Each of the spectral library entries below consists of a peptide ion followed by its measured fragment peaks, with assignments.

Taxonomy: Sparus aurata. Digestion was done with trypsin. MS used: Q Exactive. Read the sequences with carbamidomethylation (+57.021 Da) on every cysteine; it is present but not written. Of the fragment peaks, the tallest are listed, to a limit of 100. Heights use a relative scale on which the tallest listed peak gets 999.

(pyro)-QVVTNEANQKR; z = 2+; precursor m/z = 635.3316
m/z 92.6115 (I 46)
m/z 92.6141 (I 39)
m/z 102.0545 (I 77) imm E
m/z 110.5020 (I 59)
m/z 112.0861 (I 33) imm R-NH3
m/z 128.1060 (I 52)
m/z 129.1013 (I 176)
m/z 144.3273 (I 54)
m/z 147.1116 (I 56)
m/z 158.0914 (I 32) y1-NH3
m/z 171.0747 (I 59)
m/z 173.1271 (I 201) internal-VT-CO
m/z 175.1174 (I 668) y1
m/z 183.0746 (I 33)
m/z 183.1112 (I 434) a2
m/z 186.0854 (I 37) internal-AN
m/z 188.1012 (I 48) internal-TN-CO
m/z 196.4431 (I 32)
m/z 196.4509 (I 41)
m/z 198.0857 (I 31) internal-TN-H2O
m/z 199.0695 (I 40)
m/z 201.1215 (I 340) internal-VT
m/z 211.1056 (I 106) b2
m/z 215.1371 (I 71)
m/z 216.0960 (I 345) internal-TN
m/z 226.0802 (I 71) internal-NE-H2O
m/z 243.1316 (I 36)
m/z 244.0905 (I 206) internal-NE
m/z 271.1371 (I 46)
m/z 282.1786 (I 216) a3
m/z 282.8864 (I 61)
m/z 286.1845 (I 61) y2-NH3
m/z 295.1021 (I 31)
m/z 297.1527 (I 88) internal-VTN-H2O
m/z 303.2111 (I 250) y2
m/z 308.6776 (I 33) y5²⁺
m/z 310.1566 (I 44)
m/z 310.1731 (I 472) b3
m/z 315.1265 (I 51) internal-NEA
m/z 315.1625 (I 62) internal-VTN
m/z 328.1104 (I 66)
m/z 345.1378 (I 155) internal-TNE
m/z 364.1926 (I 96) y6-H2O²⁺
m/z 373.1976 (I 96) y6²⁺
m/z 393.2097 (I 247) b4-H2O
m/z 403.6939 (I 31)
m/z 411.2198 (I 403) b4
m/z 413.1953 (I 44)
m/z 421.7047 (I 77) y7-NH3²⁺
m/z 422.2077 (I 83) y7-NH3²⁺+i
m/z 430.2189 (I 358) y7²⁺
m/z 431.2683 (I 169) y3
m/z 435.7025 (I 73)
m/z 442.0008 (I 50)
m/z 442.0284 (I 34)
m/z 454.7116 (I 44)
m/z 458.7318 (I 31)
m/z 462.2308 (I 84)
m/z 463.2256 (I 75)
m/z 463.7211 (I 71)
m/z 471.7368 (I 81) y8-H2O²⁺
m/z 472.2274 (I 196) y8-NH3²⁺
m/z 480.7422 (I 902) y8²⁺
m/z 486.2260 (I 52)
m/z 507.2510 (I 99) b5-H2O
m/z 508.2340 (I 36) b5-NH3
m/z 514.2568 (I 36)
m/z 521.7661 (I 93) y9-NH3²⁺
m/z 525.2613 (I 41) b5
m/z 528.2820 (I 94) y4-NH3
m/z 530.2765 (I 347) y9²⁺
m/z 545.3109 (I 520) y4
m/z 552.2374 (I 33)
m/z 571.2573 (I 46)
m/z 571.3112 (I 114)
m/z 571.3504 (I 201)
m/z 599.3199 (I 95) y5-NH3
m/z 616.3466 (I 999) y5
m/z 617.3006 (I 36)
m/z 617.8105 (I 32)
m/z 626.3214 (I 147) parent-H2O²⁺
m/z 626.8148 (I 296) parent-NH3²⁺
m/z 641.4938 (I 31)
m/z 654.3019 (I 244) b6
m/z 710.3493 (I 31)
m/z 727.3787 (I 125) y6-H2O
m/z 728.3678 (I 77) y6-NH3
m/z 745.3876 (I 742) y6
m/z 785.8164 (I 57)
m/z 814.3292 (I 40)
m/z 842.4031 (I 328) y7-NH3
m/z 859.4297 (I 899) y7
m/z 870.3951 (I 44)
m/z 925.4408 (I 43)
m/z 928.4312 (I 47)
m/z 936.4184 (I 32)
m/z 943.4521 (I 266) y8-NH3
m/z 960.4758 (I 848) y8
m/z 971.4427 (I 32)
m/z 1059.5402 (I 52) y9
Certainty: 0.99

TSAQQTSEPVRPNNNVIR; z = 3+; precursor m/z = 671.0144
m/z 143.0815 (I 104)
m/z 144.3226 (I 86)
m/z 147.0767 (I 62)
m/z 147.1127 (I 183)
m/z 147.9386 (I 62)
m/z 159.0761 (I 84) internal-SA
m/z 161.0920 (I 300) a2
m/z 171.0762 (I 183) b2-H2O
m/z 173.1276 (I 72)
m/z 175.1189 (I 267) y1
m/z 175.9154 (I 69)
m/z 183.0761 (I 110)
m/z 186.5694 (I 52)
m/z 189.0867 (I 285) b2
m/z 196.4386 (I 60)
m/z 200.1029 (I 160) internal-AQ
m/z 240.0980 (I 154)
m/z 240.1103 (I 74)
m/z 242.1133 (I 241) b3-H2O
m/z 244.1661 (I 101)
m/z 246.2710 (I 68)
m/z 251.1492 (I 73)
m/z 277.1505 (I 227)
m/z 282.8706 (I 79)
m/z 341.1463 (I 72)
m/z 355.1948 (I 76)
m/z 370.1718 (I 78) b4-H2O
m/z 388.1795 (I 67) b4
m/z 441.9832 (I 107)
m/z 491.7814 (I 72) y8²⁺
m/z 546.5915 (I 65)
m/z 561.7884 (I 70)
m/z 570.9667 (I 115)
m/z 578.6371 (I 95)
m/z 581.3299 (I 93) y10-NH3²⁺
m/z 589.8421 (I 442) y10²⁺
m/z 590.3423 (I 567) y10²⁺+i
m/z 606.3435 (I 256)
m/z 654.8644 (I 102)
m/z 690.6803 (I 71)
m/z 697.8790 (I 375) y12²⁺
m/z 702.3139 (I 78)
m/z 748.4023 (I 819) y13²⁺
m/z 748.9027 (I 999) y13²⁺+i
m/z 803.4244 (I 150) y14-H2O²⁺
m/z 803.9205 (I 437) y14-NH3²⁺
m/z 812.4304 (I 867) y14²⁺
m/z 826.4529 (I 304) y7
m/z 859.4422 (I 107)
m/z 867.9496 (I 289) y15-NH3²⁺
m/z 876.4630 (I 319) y15²⁺
m/z 876.9628 (I 442) y15²⁺+i
m/z 903.4761 (I 101)
m/z 911.9815 (I 331) y16²⁺
m/z 912.4797 (I 470) y16²⁺+i
m/z 927.5090 (I 138)
m/z 976.4480 (I 199)
m/z 1047.1189 (I 83)
m/z 1306.7524 (I 73)
m/z 1745.3236 (I 74)
m/z 1768.0868 (I 83)
m/z 1824.5538 (I 72)
Certainty: 0.99

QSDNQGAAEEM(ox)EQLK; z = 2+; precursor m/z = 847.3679
m/z 129.1017 (I 907) y1-H2O
m/z 130.0854 (I 463) y1-NH3
m/z 138.1420 (I 193)
m/z 140.0307 (I 175)
m/z 144.3284 (I 390)
m/z 144.3333 (I 267)
m/z 147.1119 (I 999) y1
m/z 159.0758 (I 183)
m/z 169.1326 (I 283)
m/z 171.0754 (I 207)
m/z 171.1115 (I 266)
m/z 175.1176 (I 445)
m/z 196.4515 (I 437)
m/z 201.1218 (I 323)
m/z 216.0963 (I 370) b2
m/z 226.1172 (I 349)
m/z 230.1476 (I 206)
m/z 248.1590 (I 919)
m/z 260.1953 (I 434) y2
m/z 264.5721 (I 172)
m/z 272.1224 (I 208) internal-AAE
m/z 282.8855 (I 327)
m/z 282.8983 (I 209)
m/z 290.6000 (I 175)
m/z 303.8239 (I 176)
m/z 313.1850 (I 437)
m/z 373.2054 (I 203)
m/z 403.1579 (I 261)
m/z 422.9622 (I 188)
m/z 427.1554 (I 242) b4-H2O
m/z 428.1393 (I 451) b4-NH3
m/z 442.0231 (I 573)
m/z 475.2854 (I 257)
m/z 517.2960 (I 233) y4
m/z 518.1846 (I 887)
m/z 556.1966 (I 343) b5-NH3
m/z 589.2230 (I 659)
m/z 613.2195 (I 339) b6-NH3
m/z 624.2759 (I 204)
m/z 663.2505 (I 275)
m/z 683.2660 (I 204) b7-H2O
m/z 685.2523 (I 209)
m/z 697.3771 (I 299)
m/z 708.8859 (I 221)
m/z 785.7864 (I 406)
m/z 785.8550 (I 378)
m/z 806.3618 (I 360)
m/z 838.3536 (I 258) parent-H2O²⁺
m/z 922.4078 (I 230) y7
m/z 980.4683 (I 248)
m/z 993.4515 (I 559) y8
m/z 1041.7902 (I 233)
m/z 1065.4895 (I 188)
m/z 1121.5012 (I 564) y10
m/z 1217.5653 (I 486)
m/z 1232.5341 (I 233) y11-NH3
m/z 1345.6199 (I 284)
m/z 1417.6960 (I 308)
Certainty: 0.99

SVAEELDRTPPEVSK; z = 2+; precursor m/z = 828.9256
m/z 115.0860 (I 91)
m/z 120.0805 (I 61)
m/z 126.0544 (I 475)
m/z 129.1018 (I 238) y1-H2O
m/z 130.0853 (I 127) y1-NH3
m/z 136.0747 (I 62)
m/z 138.0542 (I 906)
m/z 144.0648 (I 191)
m/z 144.3280 (I 87)
m/z 146.4465 (I 38)
m/z 147.1118 (I 135) y1
m/z 147.1739 (I 36)
m/z 159.1118 (I 169) a2
m/z 159.1426 (I 37)
m/z 168.0647 (I 371)
m/z 171.1117 (I 44)
m/z 175.1179 (I 166)
m/z 179.3120 (I 36)
m/z 186.0752 (I 390)
m/z 186.0834 (I 42)
m/z 186.0868 (I 40)
m/z 187.1066 (I 162) b2
m/z 190.0519 (I 160)
m/z 194.0591 (I 35)
m/z 196.4498 (I 89)
m/z 199.1065 (I 44)
m/z 201.0862 (I 40)
m/z 201.1221 (I 39)
m/z 204.0856 (I 551)
m/z 216.1332 (I 52) y2-H2O
m/z 218.1489 (I 37)
m/z 230.0946 (I 99)
m/z 234.1437 (I 315) y2
m/z 246.1804 (I 42)
m/z 258.0892 (I 209)
m/z 258.1436 (I 74) b3
m/z 260.1793 (I 39)
m/z 280.1641 (I 57)
m/z 282.8810 (I 69)
m/z 282.8948 (I 83)
m/z 303.1759 (I 148)
m/z 305.1805 (I 90)
m/z 333.2125 (I 84) y3
m/z 337.1199 (I 90)
m/z 348.1216 (I 37)
m/z 360.1551 (I 41)
m/z 387.1860 (I 58) b4
m/z 406.2287 (I 122)
m/z 442.0069 (I 94)
m/z 455.2604 (I 40)
m/z 458.1923 (I 48)
m/z 477.2427 (I 56)
m/z 493.2596 (I 69)
m/z 507.1893 (I 94)
m/z 555.2603 (I 42)
m/z 556.2593 (I 77)
m/z 559.3023 (I 51) y5
m/z 571.3069 (I 46) y10²⁺
m/z 602.3237 (I 74)
m/z 603.3270 (I 122)
m/z 640.3297 (I 59)
m/z 656.3594 (I 120) y6
m/z 664.8782 (I 61)
m/z 717.3534 (I 78)
m/z 734.6912 (I 41)
m/z 735.8756 (I 86) y13²⁺
m/z 738.3510 (I 51)
m/z 741.2993 (I 38)
m/z 748.3638 (I 36)
m/z 753.3386 (I 44)
m/z 754.3374 (I 45)
m/z 757.4018 (I 53) y7
m/z 765.3735 (I 999)
m/z 771.3513 (I 110)
m/z 785.4141 (I 48) y14²⁺
m/z 785.8173 (I 101)
m/z 811.3634 (I 43)
m/z 836.4115 (I 78)
m/z 836.9108 (I 95)
m/z 838.4050 (I 53)
m/z 843.4877 (I 41)
m/z 900.4412 (I 51) b8
m/z 913.5052 (I 52) y8
m/z 948.4073 (I 100)
m/z 950.4225 (I 117)
m/z 965.4521 (I 112)
m/z 990.7791 (I 43)
m/z 1001.4824 (I 77) b9
m/z 1028.5339 (I 59) y9
m/z 1029.0052 (I 51)
m/z 1084.5808 (I 78)
m/z 1158.5521 (I 128)
m/z 1159.5538 (I 239)
m/z 1324.6296 (I 164) b12
m/z 1375.6520 (I 72)
m/z 1399.6979 (I 59) y12
m/z 1423.6969 (I 77) b13
m/z 1424.7003 (I 85) b13+i
m/z 1470.7379 (I 53) y13
m/z 1672.8115 (I 60)
Certainty: 0.99